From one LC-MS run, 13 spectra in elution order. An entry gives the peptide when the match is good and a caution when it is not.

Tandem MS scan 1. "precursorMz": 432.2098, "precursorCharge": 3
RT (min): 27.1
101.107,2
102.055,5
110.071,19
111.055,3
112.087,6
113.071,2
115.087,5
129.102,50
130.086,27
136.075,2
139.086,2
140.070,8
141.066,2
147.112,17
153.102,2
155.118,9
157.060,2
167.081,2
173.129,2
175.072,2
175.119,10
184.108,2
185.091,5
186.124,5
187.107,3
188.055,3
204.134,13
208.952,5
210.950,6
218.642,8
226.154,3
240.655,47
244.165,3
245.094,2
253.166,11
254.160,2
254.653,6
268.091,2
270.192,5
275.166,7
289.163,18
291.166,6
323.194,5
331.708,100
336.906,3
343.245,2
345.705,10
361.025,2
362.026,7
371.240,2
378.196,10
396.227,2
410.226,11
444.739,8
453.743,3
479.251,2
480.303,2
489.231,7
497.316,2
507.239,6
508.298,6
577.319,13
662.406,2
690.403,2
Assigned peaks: 147.112 (y(1)) | 204.134 (y(2)) | 291.166 (y(3)) | 378.196 (y(4)) | 507.239 (y(5)) | 270.192 (b(2)) | 371.240 (b(3)) | 186.124 (b(3)^2) | 508.298 (b(4)) | 254.653 (b(4)^2) | 129.102 (y(1)-18) | 130.086 (y(1)-17) | 187.107 (y(2)-17) | 489.231 (y(5)-18) | 253.166 (b(2)-17) | 577.319 (b(5)-98) | 289.163 (b(5)-98^2) | 690.403 (b(6)-98) | 345.705 (b(6)-98^2) | 410.226 (b(7)-98^2) | 453.743 (b(8)-98^2) | 343.245 (a(3)) | 480.303 (a(4)) | 101.107 (Imm-K) | 102.055 (Imm-E) | 110.071 (Imm-H) | 112.087 (Imm-R-17)
Call: LRTHS(ph)IESSGK - secure
PTMs: phosphorylation on S5; Cleavages seen: 8 of 10; Residues whose order the peaks leave open: L1-R2, S5-I6

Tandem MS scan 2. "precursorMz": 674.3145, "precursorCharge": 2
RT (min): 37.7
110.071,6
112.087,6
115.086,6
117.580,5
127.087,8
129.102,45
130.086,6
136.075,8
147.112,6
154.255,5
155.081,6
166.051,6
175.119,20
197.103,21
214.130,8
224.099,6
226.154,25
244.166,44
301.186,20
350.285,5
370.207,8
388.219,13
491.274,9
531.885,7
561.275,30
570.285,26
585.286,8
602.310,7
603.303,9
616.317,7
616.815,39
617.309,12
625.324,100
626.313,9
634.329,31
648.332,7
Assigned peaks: 147.112 (y(1)) | 244.166 (y(2)) | 301.186 (y(3)) | 388.219 (y(4)) | 648.332 (y(6)) | 214.130 (b(2)) | 129.102 (y(1)-18) | 130.086 (y(1)-17) | 226.154 (y(2)-18) | 370.207 (y(4)-18) | 197.103 (b(2)-17) | 602.310 (b(5)-98) | 625.324 (precursor-98^2) | 127.087 (int. GP-28) | 155.081 (int. GP) | 112.087 (Imm-R-17) | 136.075 (Imm-Y)
Call: GRYRS(ph)PYSGPK - probable
PTMs: phosphorylation on S5; Cleavages seen: 6 of 10; Residues whose order the peaks leave open: G1-R2, Y3-S5, P6-Y7

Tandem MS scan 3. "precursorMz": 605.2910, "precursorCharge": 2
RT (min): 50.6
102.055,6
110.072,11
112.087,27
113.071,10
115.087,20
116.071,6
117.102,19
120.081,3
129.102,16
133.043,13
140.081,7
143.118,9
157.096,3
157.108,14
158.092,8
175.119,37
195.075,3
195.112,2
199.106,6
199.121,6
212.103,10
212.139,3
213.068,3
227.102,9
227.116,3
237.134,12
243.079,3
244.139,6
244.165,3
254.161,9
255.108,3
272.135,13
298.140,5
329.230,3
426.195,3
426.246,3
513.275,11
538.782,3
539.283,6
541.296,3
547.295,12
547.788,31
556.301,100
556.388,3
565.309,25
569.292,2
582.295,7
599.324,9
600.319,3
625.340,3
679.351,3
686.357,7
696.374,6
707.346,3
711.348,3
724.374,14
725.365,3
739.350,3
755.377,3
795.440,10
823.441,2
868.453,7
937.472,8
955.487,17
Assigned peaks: 175.119 (y(1)) | 599.324 (y(5)) | 686.357 (y(6)) | 244.139 (b(2)) | 157.108 (y(1)-18) | 158.092 (y(1)-17) | 272.135 (y(2)-17) | 582.295 (y(5)-17) | 755.377 (y(7)-98) | 868.453 (y(8)-98) | 955.487 (y(9)-98) | 227.116 (b(2)-17) | 426.246 (b(4)-98) | 513.275 (b(5)-98) | 724.374 (b(7)-98) | 823.441 (b(8)-98) | 937.472 (b(9)-98) | 329.230 (a(3)) | 556.301 (precursor-98^2) | 212.103 (int. PN) | 112.087 (Imm-R-17)
Call: RSIS(ph)SPNVNR - probable; or RSISS(ph)PNVNR - outside chance
The peaks do not settle the modification site.
PTMs: phosphorylation on S4; Cleavages seen: 4 of 9; Residues whose order the peaks leave open: R1-S2, I3-S4, P6-N9

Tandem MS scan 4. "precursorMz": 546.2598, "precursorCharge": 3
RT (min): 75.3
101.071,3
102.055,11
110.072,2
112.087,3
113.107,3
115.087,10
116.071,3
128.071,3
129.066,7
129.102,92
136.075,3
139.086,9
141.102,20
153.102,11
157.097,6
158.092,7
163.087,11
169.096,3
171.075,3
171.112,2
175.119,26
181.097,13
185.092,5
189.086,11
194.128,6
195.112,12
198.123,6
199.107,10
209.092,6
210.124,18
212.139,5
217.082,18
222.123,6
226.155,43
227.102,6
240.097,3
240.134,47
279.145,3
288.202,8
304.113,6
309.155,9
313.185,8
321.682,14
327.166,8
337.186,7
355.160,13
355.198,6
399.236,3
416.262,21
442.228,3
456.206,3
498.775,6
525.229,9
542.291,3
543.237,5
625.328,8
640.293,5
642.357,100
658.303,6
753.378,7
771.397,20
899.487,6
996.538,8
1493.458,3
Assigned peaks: 175.119 (y(1)) | 288.202 (y(2)) | 416.262 (y(3)) | 642.357 (y(5)) | 321.682 (y(5)^2) | 771.397 (y(6)) | 899.487 (y(7)) | 996.538 (y(8)) | 498.775 (y(8)^2) | 542.291 (y(9)^2) | 158.092 (y(1)-17) | 399.236 (y(3)-17) | 625.328 (y(5)-17) | 753.378 (y(6)-18) | 240.134 (b(2)-98) | 327.166 (b(3)-98) | 456.206 (b(4)-98) | 543.237 (b(5)-98) | 640.293 (b(6)-98) | 157.097 (int. SP-28) | 185.092 (int. SP) | 189.086 (int. SE-28) | 199.107 (int. EP-28) | 209.092 (int. EP-18) | 217.082 (int. SE) | 226.155 (int. PK) | 227.102 (int. EP) | 304.113 (int. SES) | 313.185 (int. SPK) | 337.186 (int. PKE-18) | 355.160 (int. PEQ) | 355.198 (int. PKE) | 442.228 (int. ESPK) | 101.071 (Imm-Q) | 102.055 (Imm-E) | 112.087 (Imm-R-17)
Call: (ac)-S(ph)KSESPKEPEQLR - favoured; or (ac)-SKS(ph)ESPKEPEQLR - outside chance
The peaks do not settle the modification site.

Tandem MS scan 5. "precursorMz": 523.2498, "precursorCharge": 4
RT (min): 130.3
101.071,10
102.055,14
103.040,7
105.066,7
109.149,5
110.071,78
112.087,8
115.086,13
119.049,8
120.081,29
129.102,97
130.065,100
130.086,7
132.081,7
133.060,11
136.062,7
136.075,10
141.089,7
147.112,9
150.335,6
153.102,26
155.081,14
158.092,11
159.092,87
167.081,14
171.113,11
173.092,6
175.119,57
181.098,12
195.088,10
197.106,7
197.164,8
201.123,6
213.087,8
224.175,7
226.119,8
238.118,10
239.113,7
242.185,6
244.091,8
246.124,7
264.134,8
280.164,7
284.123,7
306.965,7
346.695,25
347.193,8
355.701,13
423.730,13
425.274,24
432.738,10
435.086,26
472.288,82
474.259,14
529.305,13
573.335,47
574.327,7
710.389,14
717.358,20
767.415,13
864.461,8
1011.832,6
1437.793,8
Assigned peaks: 175.119 (y(1)) | 472.288 (y(4)) | 573.335 (y(5)) | 710.389 (y(6)) | 355.701 (y(6)^2) | 767.415 (y(7)) | 864.461 (y(8)) | 432.738 (y(8)^2) | 242.185 (b(2)) | 717.358 (b(6)) | 158.092 (y(1)-17) | 346.695 (y(6)-18^2) | 423.730 (y(8)-18^2) | 474.259 (y(9)-98^2) | 224.175 (b(2)-18) | 155.081 (int. PG) | 195.088 (int. GH) | 201.123 (int. LS) | 239.113 (int. HT) | 244.091 (int. DQ) | 101.071 (Imm-Q) | 102.055 (Imm-E) | 110.071 (Imm-H) | 112.087 (Imm-R-17) | 159.092 (Imm-W)
Call: KLSSWDQAET(ph)PGHTPSLR - secure
PTMs: phosphorylation on T10; Cleavages seen: 8 of 17; Residues whose order the peaks leave open: K1-L2, S3-D6, Q7-T10, P15-L17

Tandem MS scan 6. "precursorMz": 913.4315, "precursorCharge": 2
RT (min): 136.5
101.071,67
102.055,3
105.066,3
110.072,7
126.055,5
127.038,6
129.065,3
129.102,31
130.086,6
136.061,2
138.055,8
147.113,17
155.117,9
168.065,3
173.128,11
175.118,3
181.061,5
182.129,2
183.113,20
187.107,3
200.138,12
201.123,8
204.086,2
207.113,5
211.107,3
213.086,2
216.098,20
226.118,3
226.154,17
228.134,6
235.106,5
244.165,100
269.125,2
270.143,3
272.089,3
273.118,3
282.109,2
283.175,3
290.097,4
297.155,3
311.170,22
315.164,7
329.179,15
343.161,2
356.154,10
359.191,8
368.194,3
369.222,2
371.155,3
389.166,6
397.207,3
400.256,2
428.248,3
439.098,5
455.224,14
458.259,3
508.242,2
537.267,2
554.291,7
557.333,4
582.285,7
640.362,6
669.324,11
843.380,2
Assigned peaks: 147.113 (y(1)) | 244.165 (y(2)) | 359.191 (y(3)) | 458.259 (y(4)) | 557.333 (y(5)) | 201.123 (b(2)) | 329.179 (b(3)) | 428.248 (b(4)) | 129.102 (y(1)-18) | 130.086 (y(1)-17) | 226.154 (y(2)-18) | 640.362 (y(6)-98) | 183.113 (b(2)-18) | 311.170 (b(3)-18) | 173.128 (a(2)) | 400.256 (a(4)) | 272.089 (int. SDS-18) | 273.118 (int. SGQ) | 290.097 (int. SDS) | 297.155 (int. SQV-18) | 315.164 (int. SQV) | 389.166 (int. VSDS) | 101.071 (Imm-Q)
Call: LSQVSDSVSGQT(ph)VVDPK - uncertain; or LSQVSDSVS(ph)GQTVVDPK - outside chance; or LSQVSDS(ph)VSGQTVVDPK - outside chance; or LSQVS(ph)DSVSGQTVVDPK - outside chance
The peaks do not settle the modification site.

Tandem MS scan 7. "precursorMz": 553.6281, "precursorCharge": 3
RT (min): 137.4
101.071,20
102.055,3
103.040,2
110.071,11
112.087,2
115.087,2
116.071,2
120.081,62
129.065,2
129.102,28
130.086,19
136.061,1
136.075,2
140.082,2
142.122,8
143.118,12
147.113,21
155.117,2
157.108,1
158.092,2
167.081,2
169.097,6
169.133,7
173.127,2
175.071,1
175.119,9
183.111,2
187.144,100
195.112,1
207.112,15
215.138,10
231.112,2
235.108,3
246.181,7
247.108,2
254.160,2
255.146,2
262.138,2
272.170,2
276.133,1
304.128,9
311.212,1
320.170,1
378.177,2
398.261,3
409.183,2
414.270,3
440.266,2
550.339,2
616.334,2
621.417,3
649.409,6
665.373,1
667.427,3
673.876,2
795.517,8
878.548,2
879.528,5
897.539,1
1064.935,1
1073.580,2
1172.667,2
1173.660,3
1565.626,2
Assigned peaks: 147.113 (y(1)) | 246.181 (y(2)) | 414.270 (y(4)) | 795.517 (y(7)) | 398.261 (y(7)^2) | 215.138 (b(2)) | 129.102 (y(1)-18) | 130.086 (y(1)-17) | 878.548 (y(8)-18) | 673.876 (y(12)-98^2) | 187.144 (a(2)) | 169.097 (int. PA) | 207.112 (int. SF-28) | 235.108 (int. SF) | 254.160 (int. PR) | 649.409 (int. PRKPAV) | 112.087 (Imm-R-17) | 120.081 (Imm-F)
Call: TLS(ph)SFFTPRKPAVK - uncertain; or TLSS(ph)FFTPRKPAVK - outside chance; or TLSSFFT(ph)PRKPAVK - outside chance
The peaks do not settle the modification site.

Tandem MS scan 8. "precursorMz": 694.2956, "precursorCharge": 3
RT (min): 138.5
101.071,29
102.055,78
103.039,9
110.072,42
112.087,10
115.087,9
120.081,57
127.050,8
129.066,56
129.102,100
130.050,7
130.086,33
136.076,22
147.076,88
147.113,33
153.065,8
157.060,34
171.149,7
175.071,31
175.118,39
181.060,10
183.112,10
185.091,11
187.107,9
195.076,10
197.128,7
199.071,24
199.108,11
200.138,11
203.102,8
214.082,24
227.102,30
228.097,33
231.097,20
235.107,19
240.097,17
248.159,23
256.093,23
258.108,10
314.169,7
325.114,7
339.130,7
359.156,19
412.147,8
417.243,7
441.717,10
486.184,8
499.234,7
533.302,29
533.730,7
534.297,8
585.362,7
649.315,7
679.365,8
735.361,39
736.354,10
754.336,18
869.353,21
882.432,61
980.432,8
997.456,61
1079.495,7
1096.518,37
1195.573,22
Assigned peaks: 147.113 (y(1)) | 248.159 (y(2)) | 533.302 (y(4)) | 735.361 (y(6)) | 882.432 (y(7)) | 441.717 (y(7)^2) | 997.456 (y(8)) | 499.234 (y(8)^2) | 1096.518 (y(9)) | 175.071 (b(2)) | 129.102 (y(1)-18) | 130.086 (y(1)-17) | 980.432 (y(8)-17) | 1079.495 (y(9)-17) | 157.060 (b(2)-18) | 214.082 (b(3)-18) | 147.076 (a(2)) | 203.102 (int. ET-28) | 231.097 (int. ET) | 235.107 (int. FS) | 240.097 (int. EQ-18) | 258.108 (int. EQ) | 314.169 (int. VVD) | 359.156 (int. TEQ) | 101.071 (Imm-Q) | 102.055 (Imm-E) | 112.087 (Imm-R-17) | 120.081 (Imm-F)
Call: SSGS(ph)ETEQVVDFSDRETK - outside chance; or SSGSET(ph)EQVVDFSDRETK - outside chance; or SS(ph)GSETEQVVDFSDRETK - outside chance; or S(ph)SGSETEQVVDFSDRETK - outside chance
The peaks do not settle the modification site.

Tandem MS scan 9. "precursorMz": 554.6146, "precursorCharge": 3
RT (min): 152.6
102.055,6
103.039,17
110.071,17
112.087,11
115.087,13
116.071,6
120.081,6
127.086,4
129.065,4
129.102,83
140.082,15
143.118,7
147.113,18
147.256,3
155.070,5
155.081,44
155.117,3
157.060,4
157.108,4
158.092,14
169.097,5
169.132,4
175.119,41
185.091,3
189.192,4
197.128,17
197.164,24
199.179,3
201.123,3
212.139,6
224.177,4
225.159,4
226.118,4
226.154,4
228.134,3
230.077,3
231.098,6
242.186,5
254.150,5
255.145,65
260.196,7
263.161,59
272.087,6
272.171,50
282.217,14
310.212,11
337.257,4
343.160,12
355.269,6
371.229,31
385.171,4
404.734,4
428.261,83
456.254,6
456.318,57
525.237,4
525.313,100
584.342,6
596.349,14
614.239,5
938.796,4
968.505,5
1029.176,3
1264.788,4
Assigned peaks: 175.119 (y(1)) | 272.171 (y(2)) | 428.261 (y(4)) | 525.313 (y(5)) | 263.161 (y(5)^2) | 596.349 (y(6)) | 242.186 (b(2)) | 355.269 (b(3)) | 584.342 (b(5)) | 157.108 (y(1)-18) | 158.092 (y(1)-17) | 255.145 (y(2)-17) | 224.177 (b(2)-18) | 225.159 (b(2)-17) | 337.257 (b(3)-18) | 169.132 (b(3)-18^2) | 226.154 (b(4)-18^2) | 968.505 (b(9)-98) | 127.086 (int. PG-28) | 155.081 (int. PG) | 169.097 (int. AP) | 197.128 (int. VP) | 226.118 (int. APG) | 228.134 (int. LN) | 230.077 (int. ND) | 254.150 (int. PGV) | 343.160 (int. LND) | 112.087 (Imm-R-17)
Call: KILNDLS(ph)SDAPGVPR - uncertain; or KILNDLSS(ph)DAPGVPR - outside chance
The peaks do not settle the modification site.

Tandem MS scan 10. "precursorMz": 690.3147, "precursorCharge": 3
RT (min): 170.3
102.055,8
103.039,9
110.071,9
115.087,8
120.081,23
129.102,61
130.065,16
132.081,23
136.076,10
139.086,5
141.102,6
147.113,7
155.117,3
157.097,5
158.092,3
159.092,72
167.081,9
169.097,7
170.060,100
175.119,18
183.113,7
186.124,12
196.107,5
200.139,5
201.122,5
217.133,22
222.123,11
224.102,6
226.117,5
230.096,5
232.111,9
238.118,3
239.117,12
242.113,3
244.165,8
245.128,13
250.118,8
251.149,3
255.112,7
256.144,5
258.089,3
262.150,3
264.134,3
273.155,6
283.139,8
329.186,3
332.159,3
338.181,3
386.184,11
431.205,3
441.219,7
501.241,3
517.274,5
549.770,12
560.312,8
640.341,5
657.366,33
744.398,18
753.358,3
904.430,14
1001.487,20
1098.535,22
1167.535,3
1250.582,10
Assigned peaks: 175.119 (y(1)) | 262.150 (y(2)) | 560.312 (y(5)) | 657.366 (y(6)) | 329.186 (y(6)^2) | 744.398 (y(7)) | 904.430 (y(8)) | 1001.487 (y(9)) | 501.241 (y(9)^2) | 1098.535 (y(10)) | 549.770 (y(10)^2) | 431.205 (b(3)) | 158.092 (y(1)-17) | 245.128 (y(2)-17) | 640.341 (y(6)-17) | 256.144 (a(2)) | 273.155 (int. SGK) | 283.139 (int. PAN) | 332.159 (int. PFS) | 517.274 (int. PFSGK) | 120.081 (Imm-F) | 159.092 (Imm-W)
Call: WPFSGKTS(ph)PPC(cam)SPANLSR - favoured; or WPFS(ph)GKTSPPC(cam)SPANLSR - outside chance; or WPFSGKT(ph)SPPC(cam)SPANLSR - outside chance
The peaks do not settle the modification site.

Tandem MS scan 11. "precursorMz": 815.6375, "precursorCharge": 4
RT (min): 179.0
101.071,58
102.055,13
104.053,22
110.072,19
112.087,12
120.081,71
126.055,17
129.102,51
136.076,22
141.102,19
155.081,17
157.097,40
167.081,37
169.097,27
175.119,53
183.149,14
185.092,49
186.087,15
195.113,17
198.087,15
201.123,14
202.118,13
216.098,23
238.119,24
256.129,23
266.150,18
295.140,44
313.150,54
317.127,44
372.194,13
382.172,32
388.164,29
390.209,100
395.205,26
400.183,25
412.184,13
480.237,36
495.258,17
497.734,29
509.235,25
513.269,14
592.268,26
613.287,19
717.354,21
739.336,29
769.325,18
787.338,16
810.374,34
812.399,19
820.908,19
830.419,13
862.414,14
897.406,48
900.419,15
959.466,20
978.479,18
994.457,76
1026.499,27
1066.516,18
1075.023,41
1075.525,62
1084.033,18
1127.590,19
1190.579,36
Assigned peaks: 175.119 (y(1)) | 390.209 (y(3)) | 592.268 (y(5)) | 739.336 (y(6)) | 810.374 (y(7)) | 897.406 (y(8)) | 994.457 (y(9)) | 497.734 (y(9)^2) | 1190.579 (y(11)) | 317.127 (b(3)) | 388.164 (b(4)) | 787.338 (b(8)) | 900.419 (b(9)) | 372.194 (y(3)-18) | 820.908 (y(15)-98^2) | 1026.499 (y(19)-98^2) | 1075.023 (y(20)-98^2) | 769.325 (b(8)-18) | 141.102 (int. AP-28) | 157.097 (int. PS-28) | 167.081 (int. PS-18) | 169.097 (int. AP) | 185.092 (int. PS) | 186.087 (int. GQ) | 195.113 (int. PP) | 198.087 (int. SQ-18) | 201.123 (int. SL) | 216.098 (int. SQ) | 238.119 (int. APS-18) | 256.129 (int. APS) | 266.150 (int. PPA) | 295.140 (int. PSQ-18) | 313.150 (int. PSQ) | 400.183 (int. PSQS) | 412.184 (int. PAQD) | 509.235 (int. PPAQD) | 513.269 (int. PSQSL) | 101.071 (Imm-Q) | 104.053 (Imm-M) | 112.087 (Imm-R-17) | 120.081 (Imm-F) | 1075.525 (y(20)-98^2 isotope)
Call: MGQAPSQSLLPPAQDQPRS(ph)PVPSAFSDQSR - secure
PTMs: phosphorylation on S19; Cleavages seen: 12 of 29; Residues whose order the peaks leave open: M1-Q3, P5-S8, L10-S19, P20-V21, S26-D27, Q28-S29

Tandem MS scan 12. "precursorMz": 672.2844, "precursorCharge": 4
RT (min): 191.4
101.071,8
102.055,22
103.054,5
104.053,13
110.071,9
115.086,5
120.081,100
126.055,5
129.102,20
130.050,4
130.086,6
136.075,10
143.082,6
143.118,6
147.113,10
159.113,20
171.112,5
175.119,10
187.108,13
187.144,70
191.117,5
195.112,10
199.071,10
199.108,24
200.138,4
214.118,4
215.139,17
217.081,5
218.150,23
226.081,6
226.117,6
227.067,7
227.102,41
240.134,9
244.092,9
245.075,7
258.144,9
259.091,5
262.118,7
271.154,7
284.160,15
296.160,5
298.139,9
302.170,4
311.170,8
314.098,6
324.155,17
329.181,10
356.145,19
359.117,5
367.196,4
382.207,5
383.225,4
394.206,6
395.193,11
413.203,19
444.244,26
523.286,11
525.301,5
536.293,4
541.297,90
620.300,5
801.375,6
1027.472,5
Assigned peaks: 147.113 (y(1)) | 218.150 (y(2)) | 444.244 (y(4)) | 541.297 (y(5)) | 271.154 (y(5)^2) | 801.375 (y(7)) | 1027.472 (y(9)) | 215.139 (b(2)) | 302.170 (b(3)) | 129.102 (y(1)-18) | 130.086 (y(1)-17) | 200.138 (y(2)-18) | 329.181 (y(3)-18) | 523.286 (y(5)-18) | 284.160 (b(3)-18) | 383.225 (b(4)-18) | 525.301 (b(6)-18) | 187.144 (a(2)) | 115.086 (int. AA-28) | 143.082 (int. AA) | 143.118 (int. VA-28) | 159.113 (int. SV-28) | 171.112 (int. VA) | 187.108 (int. SV) | 195.112 (int. PP) | 199.108 (int. EP-28) | 214.118 (int. AAA) | 217.081 (int. ED-28) | 226.081 (int. NE-18) | 227.067 (int. ED-18) | 227.102 (int. EP) | 240.134 (int. SVA-18) | 244.092 (int. NE) | 245.075 (int. ED) | 258.144 (int. SVA) | 259.091 (int. EE) | 262.118 (int. FN) | 298.139 (int. PEA) | 324.155 (int. PPE) | 356.145 (int. EPE) | 359.117 (int. NED) | 395.193 (int. PPEA) | 102.055 (Imm-E) | 104.053 (Imm-M) | 120.081 (Imm-F)
Call: TLSVAAAFNEDEDS(ph)EPEEMPPEAK - favoured; or TLS(ph)VAAAFNEDEDSEPEEMPPEAK - outside chance
The peaks do not settle the modification site.

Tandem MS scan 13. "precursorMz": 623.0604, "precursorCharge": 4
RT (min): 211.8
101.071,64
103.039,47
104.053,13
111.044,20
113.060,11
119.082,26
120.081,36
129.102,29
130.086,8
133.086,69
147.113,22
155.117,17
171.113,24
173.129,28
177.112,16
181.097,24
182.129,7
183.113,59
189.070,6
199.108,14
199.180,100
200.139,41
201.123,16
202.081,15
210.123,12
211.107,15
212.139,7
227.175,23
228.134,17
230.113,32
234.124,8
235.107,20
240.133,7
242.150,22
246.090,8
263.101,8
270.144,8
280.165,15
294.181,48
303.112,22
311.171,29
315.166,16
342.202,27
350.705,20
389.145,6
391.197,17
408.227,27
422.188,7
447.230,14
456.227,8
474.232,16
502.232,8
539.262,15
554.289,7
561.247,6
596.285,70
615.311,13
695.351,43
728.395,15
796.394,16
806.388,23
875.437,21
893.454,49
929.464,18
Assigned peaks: 147.113 (y(1)) | 294.181 (y(2)) | 408.227 (y(3)) | 539.262 (y(4)) | 596.285 (y(5)) | 695.351 (y(6)) | 796.394 (y(7)) | 893.454 (y(8)) | 447.230 (y(8)^2) | 227.175 (b(2)) | 342.202 (b(3)) | 129.102 (y(1)-18) | 130.086 (y(1)-17) | 391.197 (y(3)-17) | 875.437 (y(8)-18) | 615.311 (b(6)-98) | 728.395 (b(7)-98) | 929.464 (b(9)-98) | 199.180 (a(2)) | 171.113 (int. PT-28) | 173.129 (int. LS-28) | 181.097 (int. PT-18) | 183.113 (int. LS-18) | 189.070 (int. GM) | 199.108 (int. PT) | 200.139 (int. NL-28) | 201.123 (int. LS) | 202.081 (int. SN) | 228.134 (int. NL) | 230.113 (int. TQ) | 235.107 (int. DF-28) | 242.150 (int. LQ) | 246.090 (int. MN) | 263.101 (int. DF) | 303.112 (int. GMN) | 315.166 (int. LSN) | 101.071 (Imm-Q) | 104.053 (Imm-M) | 120.081 (Imm-F)
Call: LLDFGS(ph)LSNLQVTQPTVGMNFK - uncertain; or LLDFGSLSNLQVT(ph)QPTVGMNFK - outside chance; or LLDFGSLS(ph)NLQVTQPTVGMNFK - outside chance
The peaks do not settle the modification site.

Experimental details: Origin (species): Homo sapiens. Experimental condition: health: multiple myeloma; strain: MM.1S; extract: phosphopeptide enrichment (Fe3+-IMAC). The protease used was trypsin. Fragmentation was carried out by HCD, with Q Exactive Plus as the instrument.